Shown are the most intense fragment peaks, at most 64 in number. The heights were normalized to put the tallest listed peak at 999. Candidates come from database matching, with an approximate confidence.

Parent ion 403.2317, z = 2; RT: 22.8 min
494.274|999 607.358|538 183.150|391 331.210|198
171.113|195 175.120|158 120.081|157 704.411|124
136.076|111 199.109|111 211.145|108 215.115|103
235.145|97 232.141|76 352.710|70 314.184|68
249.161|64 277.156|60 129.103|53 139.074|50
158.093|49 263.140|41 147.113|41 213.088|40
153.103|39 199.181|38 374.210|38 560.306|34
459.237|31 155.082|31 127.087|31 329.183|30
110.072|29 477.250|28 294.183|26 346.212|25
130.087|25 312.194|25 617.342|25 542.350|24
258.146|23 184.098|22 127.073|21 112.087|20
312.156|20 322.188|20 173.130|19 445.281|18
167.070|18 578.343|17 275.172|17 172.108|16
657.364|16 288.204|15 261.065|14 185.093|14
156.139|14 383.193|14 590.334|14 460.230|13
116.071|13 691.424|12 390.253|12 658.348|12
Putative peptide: TPIYVGR
Confidence in the match: 99%
Mods: none
Error: -0.7 ppm
Explained intensity: 78%
Residues whose order the peaks leave open: none
Annotation: Imm-R-NH3 (112.087) | Imm-Y (136.076) | y1-NH3 (158.093) | a2 (171.113) | y1 (175.120) | int. PI-CO (183.150) | b2 (199.109) | int. PI (211.145) | y2-NH3 (215.115) | y2 (232.141) | int. YV-CO (235.145) | int. IY-CO (249.161) | int. YV (263.140) | int. IY (277.156) | b3-H2O (294.183) | b3 (312.194) | y3-NH3 (314.184) | y3 (331.210) | y6++ (352.710) | int. PIY (374.210) | y4-NH3 (477.250) | y4 (494.274) | y5-NH3 (590.334) | y5 (607.358) | y6 (704.411)

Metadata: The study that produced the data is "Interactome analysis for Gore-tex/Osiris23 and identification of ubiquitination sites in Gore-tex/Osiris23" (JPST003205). The biological source of the sample is Drosophila melanogaster. Conditions of this sample: strain: Schneider 2 (S2) cells; material: cultured cells; medium: Sf-900II serum-free medium. Digestion of the proteins employed trypsin.